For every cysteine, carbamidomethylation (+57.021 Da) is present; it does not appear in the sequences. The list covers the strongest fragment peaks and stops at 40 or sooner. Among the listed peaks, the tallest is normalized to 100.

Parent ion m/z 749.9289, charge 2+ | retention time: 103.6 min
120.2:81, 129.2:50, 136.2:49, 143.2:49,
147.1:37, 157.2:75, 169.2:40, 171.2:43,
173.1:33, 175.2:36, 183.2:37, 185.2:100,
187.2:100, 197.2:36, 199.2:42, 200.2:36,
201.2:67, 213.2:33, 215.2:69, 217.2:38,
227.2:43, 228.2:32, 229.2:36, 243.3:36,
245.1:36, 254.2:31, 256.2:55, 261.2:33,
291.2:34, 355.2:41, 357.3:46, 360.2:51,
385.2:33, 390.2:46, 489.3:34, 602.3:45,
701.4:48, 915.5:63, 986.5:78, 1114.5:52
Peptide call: ALAEQADVVLVVGSK [99%]
PTMs: none
Calculated monoisotopic mass: 1497.8403 Da
Precursor mass error: +2.0 ppm
Intensity explained: 36%
Bonds covered: 11 of 14
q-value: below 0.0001
Measured neutral mass: 1497.843 Da
Order taken from the database: A1-L2, D7-V8, G13-S14
Fragment annotation:
120.2:81 n/a, 129.2:50 n/a, 136.2:49 n/a, 143.2:49 n/a,
147.1:37 y1, 157.2:75 a2, 169.2:40 n/a, 171.2:43 n/a,
173.1:33 n/a, 175.2:36 n/a, 183.2:37 n/a, 185.2:100 b2,
187.2:100 n/a, 197.2:36 n/a, 199.2:42 n/a, 200.2:36 n/a,
201.2:67 n/a, 213.2:33 n/a, 215.2:69 n/a, 217.2:38 n/a,
227.2:43 n/a, 228.2:32 n/a, 229.2:36 n/a, 243.3:36 n/a,
245.1:36 n/a, 254.2:31 n/a, 256.2:55 b3, 261.2:33 n/a,
291.2:34 y3, 355.2:41 n/a, 357.3:46 n/a, 360.2:51 n/a,
385.2:33 b4, 390.2:46 y4, 489.3:34 y5, 602.3:45 y6,
701.4:48 y7, 915.5:63 y9, 986.5:78 y10, 1114.5:52 y11

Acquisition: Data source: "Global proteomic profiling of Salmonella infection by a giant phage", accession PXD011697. The sample was obtained from Salmonella phage SPN3US. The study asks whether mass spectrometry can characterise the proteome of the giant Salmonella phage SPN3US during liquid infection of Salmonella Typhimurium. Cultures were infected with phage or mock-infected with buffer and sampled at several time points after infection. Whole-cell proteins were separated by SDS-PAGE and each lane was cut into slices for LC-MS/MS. Sample details: material: cells; medium: M9CA medium with glucose. The proteins underwent trypsin digestion. The instrument used was Orbitrap Fusion Lumos. Expect fragment mass errors of up to 0.5 m/z.